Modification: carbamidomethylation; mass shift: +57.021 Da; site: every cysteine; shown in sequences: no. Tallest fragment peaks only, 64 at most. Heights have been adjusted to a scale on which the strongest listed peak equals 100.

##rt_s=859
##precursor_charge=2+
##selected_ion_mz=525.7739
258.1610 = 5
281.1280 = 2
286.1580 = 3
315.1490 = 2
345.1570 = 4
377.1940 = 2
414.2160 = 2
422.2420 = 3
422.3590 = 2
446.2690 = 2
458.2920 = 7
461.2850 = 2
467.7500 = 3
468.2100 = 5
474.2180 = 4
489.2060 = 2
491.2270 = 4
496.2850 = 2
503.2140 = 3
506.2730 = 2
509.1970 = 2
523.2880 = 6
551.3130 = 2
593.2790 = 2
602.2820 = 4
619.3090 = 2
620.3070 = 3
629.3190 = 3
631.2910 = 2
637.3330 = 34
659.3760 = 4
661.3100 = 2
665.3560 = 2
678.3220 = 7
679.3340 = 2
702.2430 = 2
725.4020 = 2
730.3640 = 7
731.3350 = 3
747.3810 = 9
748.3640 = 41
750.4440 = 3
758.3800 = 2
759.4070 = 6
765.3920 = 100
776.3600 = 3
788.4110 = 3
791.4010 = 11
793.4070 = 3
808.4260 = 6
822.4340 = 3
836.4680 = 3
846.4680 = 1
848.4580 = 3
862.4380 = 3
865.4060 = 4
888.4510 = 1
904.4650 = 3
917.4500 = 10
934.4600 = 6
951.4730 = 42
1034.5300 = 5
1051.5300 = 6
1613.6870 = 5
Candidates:
#1 VWQNTFQK (confidence 99%)
Elemental formula: C49H71N13O13; Calculated mass: 1049.5294 Da; Error: +3.6 ppm; Share of listed intensity explained: 59%; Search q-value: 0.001; Measured neutral mass: 1049.533 Da
Peak assignments: y6 765.39, y7 951.47, y6-17 748.36, y5 637.33, y6-18 747.38, y4 523.29, a2 258.16, int(QNTF) 491.23, y3 422.24, b2 286.16, y5-17 620.31, int(WQ) 315.15, b3 414.22

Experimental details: The analysed material came from Phytophthora nicotianae. Proteolytic enzyme: trypsin. Spectra from timsTOF Pro.